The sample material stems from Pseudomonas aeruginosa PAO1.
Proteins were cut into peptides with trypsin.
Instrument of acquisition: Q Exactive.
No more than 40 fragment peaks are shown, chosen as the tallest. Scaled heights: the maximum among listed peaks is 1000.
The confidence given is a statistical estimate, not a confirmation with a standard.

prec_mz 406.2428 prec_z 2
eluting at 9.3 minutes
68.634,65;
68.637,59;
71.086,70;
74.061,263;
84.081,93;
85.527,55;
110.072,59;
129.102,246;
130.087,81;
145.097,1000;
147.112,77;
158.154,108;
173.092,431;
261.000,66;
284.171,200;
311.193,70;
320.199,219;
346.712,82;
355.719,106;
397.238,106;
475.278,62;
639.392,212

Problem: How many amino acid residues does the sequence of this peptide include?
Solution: 8 residues long.

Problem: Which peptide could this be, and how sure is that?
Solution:
- TAGGLKHK [99%]

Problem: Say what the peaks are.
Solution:
a2 145.10
b2 173.09
a1 74.06
y1-H2O 129.10
y6^2+ 320.20
y6 639.39
y2 284.17
precursor-H2O^2+ 397.24
y7^2+ 355.72
immonium K-NH3 84.08
y1-NH3 130.09
y1 147.11
immonium H 110.07